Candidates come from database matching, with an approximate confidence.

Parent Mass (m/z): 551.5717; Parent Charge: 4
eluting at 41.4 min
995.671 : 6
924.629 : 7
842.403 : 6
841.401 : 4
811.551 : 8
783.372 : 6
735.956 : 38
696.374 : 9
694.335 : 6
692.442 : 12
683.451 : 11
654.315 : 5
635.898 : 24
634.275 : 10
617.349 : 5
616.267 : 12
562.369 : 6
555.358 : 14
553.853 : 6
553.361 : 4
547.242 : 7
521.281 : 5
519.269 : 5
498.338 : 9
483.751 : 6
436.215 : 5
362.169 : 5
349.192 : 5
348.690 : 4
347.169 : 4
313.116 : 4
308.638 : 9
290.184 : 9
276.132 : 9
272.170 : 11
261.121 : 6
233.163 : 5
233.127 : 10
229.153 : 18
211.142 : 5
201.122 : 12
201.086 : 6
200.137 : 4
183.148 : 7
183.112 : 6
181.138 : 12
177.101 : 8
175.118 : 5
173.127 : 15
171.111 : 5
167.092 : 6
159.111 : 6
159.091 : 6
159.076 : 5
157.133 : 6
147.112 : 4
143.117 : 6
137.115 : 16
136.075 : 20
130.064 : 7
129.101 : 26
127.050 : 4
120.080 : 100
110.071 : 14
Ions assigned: 120.080 imm F, 136.075 imm Y, 143.117 int(GL-CO), 159.076 int(TG), 171.111 int(GL), 173.127 int(SL-CO), 175.118 y1, 183.112 int(SL-H2O), 183.148 int(IP-CO), 201.122 int(SL), 211.142 int(IP), 233.127 a2, 261.121 b2, 272.170 y2, 276.132 int(FQ), 347.169 int(FQA), 362.169 b3, 498.338 y4, 547.242 b5, 553.853 y10-NH3++, 555.358 y5, 562.369 y10++, 616.267 b6-H2O, 634.275 b6, 635.898 y11++, 683.451 y6, 692.442 y12++, 735.956 y13++, 811.551 y7, 924.629 y8, 995.671 y9
Plausible peptides:
1. PYTGQSVSLFQALKKGLIPR | 0.99
Mods: none | Chemical formula: C102H167N27O27 | Calculated monoisotopic mass: 2202.2525 Da | Error: +2.4 ppm | Protein match: Plectin (PLEC, Q15149) | Measured neutral mass: 2202.258 Da | Order not fixed by the main ion series: P1-Y2, G4-Q5

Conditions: Sample origin: Homo sapiens. The sample: material: primary proximal tubular epithelial cells; method: SILAC spike-in (heavy reference), Q Exactive. Fragmentation = HCD.